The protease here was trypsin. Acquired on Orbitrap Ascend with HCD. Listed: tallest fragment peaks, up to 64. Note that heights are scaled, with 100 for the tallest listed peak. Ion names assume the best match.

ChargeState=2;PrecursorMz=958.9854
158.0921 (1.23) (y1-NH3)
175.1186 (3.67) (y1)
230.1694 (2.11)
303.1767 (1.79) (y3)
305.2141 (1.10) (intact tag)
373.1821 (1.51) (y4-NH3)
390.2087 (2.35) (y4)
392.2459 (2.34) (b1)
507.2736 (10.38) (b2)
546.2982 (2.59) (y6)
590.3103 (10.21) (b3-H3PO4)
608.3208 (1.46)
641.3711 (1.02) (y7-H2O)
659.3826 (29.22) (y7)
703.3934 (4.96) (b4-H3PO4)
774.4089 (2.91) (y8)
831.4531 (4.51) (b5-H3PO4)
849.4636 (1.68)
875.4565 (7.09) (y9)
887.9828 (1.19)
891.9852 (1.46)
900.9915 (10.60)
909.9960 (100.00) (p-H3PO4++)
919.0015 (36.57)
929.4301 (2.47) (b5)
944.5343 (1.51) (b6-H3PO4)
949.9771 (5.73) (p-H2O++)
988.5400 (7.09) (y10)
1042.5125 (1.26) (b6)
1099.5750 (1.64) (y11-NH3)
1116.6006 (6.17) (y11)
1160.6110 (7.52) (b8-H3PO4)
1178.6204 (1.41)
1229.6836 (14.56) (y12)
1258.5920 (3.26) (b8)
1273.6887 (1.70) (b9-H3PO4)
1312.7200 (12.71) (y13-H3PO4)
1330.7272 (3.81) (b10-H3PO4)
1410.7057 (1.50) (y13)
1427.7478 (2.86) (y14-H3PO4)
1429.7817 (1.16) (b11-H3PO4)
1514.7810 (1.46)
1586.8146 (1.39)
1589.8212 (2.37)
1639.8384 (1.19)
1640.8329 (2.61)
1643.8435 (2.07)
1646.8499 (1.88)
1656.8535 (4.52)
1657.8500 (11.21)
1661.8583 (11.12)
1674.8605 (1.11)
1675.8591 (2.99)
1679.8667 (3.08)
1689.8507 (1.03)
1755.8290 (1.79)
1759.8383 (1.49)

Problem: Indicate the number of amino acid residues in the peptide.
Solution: Number of residues: 15.

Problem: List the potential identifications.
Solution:
* [TMTpro]-SDT[Phospho]LQITDLGVSGAR: confident

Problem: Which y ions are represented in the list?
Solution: y1, y3, y4, y6, y7, y8, y9, y10, y11, y12 and y13.

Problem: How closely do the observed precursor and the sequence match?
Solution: Against the calculated m/z of 958.9861, the error is -0.7 ppm.

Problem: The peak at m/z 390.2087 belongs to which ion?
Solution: At m/z 390.2087: y4, corresponding to the last 4 residues (SGAR), charge 1+.

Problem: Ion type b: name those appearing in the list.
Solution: b1, b2, b5, b6 and b8.